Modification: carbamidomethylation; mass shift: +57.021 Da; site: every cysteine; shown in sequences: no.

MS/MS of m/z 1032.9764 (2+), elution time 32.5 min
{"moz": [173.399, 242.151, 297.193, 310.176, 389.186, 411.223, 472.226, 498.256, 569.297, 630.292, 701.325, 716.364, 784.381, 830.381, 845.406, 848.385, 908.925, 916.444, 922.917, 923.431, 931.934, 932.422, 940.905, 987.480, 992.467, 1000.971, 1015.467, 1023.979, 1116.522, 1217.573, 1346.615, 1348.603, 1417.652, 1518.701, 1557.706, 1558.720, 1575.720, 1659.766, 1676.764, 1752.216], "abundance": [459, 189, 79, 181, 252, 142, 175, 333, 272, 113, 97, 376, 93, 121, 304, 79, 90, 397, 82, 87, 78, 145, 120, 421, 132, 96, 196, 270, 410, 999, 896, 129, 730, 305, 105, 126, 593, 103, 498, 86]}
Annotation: y2 = 310.176, y3 = 411.223, y4 = 498.256, y5 = 569.297, y6 = 716.364, y7 = 845.406, y8 = 916.444, y9 = 987.480, y10 = 1116.522, y11 = 1217.573, y12 = 1346.615, y13 = 1417.652, y14 = 1518.701, y15 = 1575.720, y16 = 1676.764, b3 = 242.151, b4 = 389.186, b9 = 848.385, y15-H2O = 1557.706, b5-H2O = 472.226, b7-H2O = 630.292, b8-H2O = 701.325, b9-CH4SO = 784.381, b9-H2O = 830.381, precursor-H2O(2+) = 1023.979, y15-H2O M+1 = 1558.720
Matches:
1) LAGM[+15.9949]TGTAETEAAEFASTYK (almost certain)
Mods: oxidation on M4
Elemental formula: C88H137N21O34S
Theoretical neutral mass: 2063.9358 Da
Error: +1.2 ppm
Matched intensity: 82%
Bonds covered: 16 of 19
Species: Ferrimicrobium acidiphilum
Order not fixed by the main ion series: L1-G3, Y19-K20

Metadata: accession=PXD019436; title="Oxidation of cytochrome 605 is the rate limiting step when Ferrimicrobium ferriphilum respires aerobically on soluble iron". Biological source: Ferrimicrobium acidiphilum DSM 19497. Sample details: run type: fraction series; strain: DSM 19497; material: cells; fraction: basic reverse phase fraction 08. Enzymatic digestion was performed using trypsin. Spectra were acquired by HCD fragmentation; the instrument was Orbitrap Fusion.